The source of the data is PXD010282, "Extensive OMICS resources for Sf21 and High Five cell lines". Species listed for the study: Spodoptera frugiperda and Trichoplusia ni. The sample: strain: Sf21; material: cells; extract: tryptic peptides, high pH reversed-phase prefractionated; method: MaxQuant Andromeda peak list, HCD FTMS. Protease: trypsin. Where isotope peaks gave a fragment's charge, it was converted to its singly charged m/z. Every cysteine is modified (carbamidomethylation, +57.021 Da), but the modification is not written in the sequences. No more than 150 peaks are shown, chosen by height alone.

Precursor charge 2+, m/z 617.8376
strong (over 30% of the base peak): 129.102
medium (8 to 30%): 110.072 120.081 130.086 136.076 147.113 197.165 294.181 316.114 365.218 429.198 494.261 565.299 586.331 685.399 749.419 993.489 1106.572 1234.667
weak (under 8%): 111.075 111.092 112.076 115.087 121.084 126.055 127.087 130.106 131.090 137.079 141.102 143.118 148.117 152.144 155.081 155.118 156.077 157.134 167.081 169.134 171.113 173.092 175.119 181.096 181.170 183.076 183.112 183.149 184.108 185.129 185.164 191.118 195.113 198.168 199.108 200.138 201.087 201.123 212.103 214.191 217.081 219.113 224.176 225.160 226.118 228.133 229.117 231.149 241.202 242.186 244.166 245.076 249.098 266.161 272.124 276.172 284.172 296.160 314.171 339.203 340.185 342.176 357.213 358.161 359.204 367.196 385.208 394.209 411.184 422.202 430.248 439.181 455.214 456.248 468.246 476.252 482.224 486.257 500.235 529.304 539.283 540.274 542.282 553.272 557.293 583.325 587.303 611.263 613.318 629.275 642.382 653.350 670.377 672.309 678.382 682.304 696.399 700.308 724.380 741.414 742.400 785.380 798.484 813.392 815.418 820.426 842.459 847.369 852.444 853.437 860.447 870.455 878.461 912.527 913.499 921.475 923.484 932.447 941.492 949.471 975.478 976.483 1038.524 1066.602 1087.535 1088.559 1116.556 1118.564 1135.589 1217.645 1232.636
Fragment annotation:
147.113: y1 +K
294.181: y2 +F
365.218: y3 +A
494.261: y4 +E
565.299: y5 +A
678.382: y6 +L
749.419: y7 +A
878.461: y8 +E
993.489: y9 +D
1106.572: y10 +L
242.186: b2 +KL
357.213: b3 +D
486.257: b4 +E
557.293: b5 +A
670.377: b6 +L
741.414: b7 +A
870.455: b8 +E
941.492: b9 +A
1088.559: b10 +F
129.102: y1-H2O
130.086: y1-NH3
276.172: y2-H2O
476.252: y4-H2O
860.447: y8-H2O
975.478: y9-H2O
224.176: b2-H2O
225.160: b2-NH3
339.203: b3-H2O
340.185: b3-NH3
468.246: b4-H2O
539.283: b5-H2O
653.350: b6-NH3
852.444: b8-H2O
853.437: b8-NH3
923.484: b9-H2O
214.191: a2
642.382: a6
842.459: a8
913.499: a9
1234.667: parent
157.134: internal-AL-CO
173.092: internal-EA-CO
183.076: internal-EA-H2O
185.129: internal-AL
191.118: internal-AF-CO
201.087: internal-EA
201.123: internal-LD-CO
217.081: internal-DE-CO
219.113: internal-AF
229.117: internal-LD
245.076: internal-DE
272.124: internal-AEA
296.160: internal-EAL-H2O
314.171: internal-EAL
316.114: internal-DEA
358.161: internal-LDE
385.208: internal-EALA
429.198: internal-LDEA
120.081: imm(F)
121.084: imm(F) 13C
130.106: y1-H2O 13C
131.090: y1-NH3 13C
148.117: y1 13C
976.483: y9-H2O 13C
Proposed peptides:
1. KLDEALAEAFK (0.99)
Calculated mass: 1233.6605 Da; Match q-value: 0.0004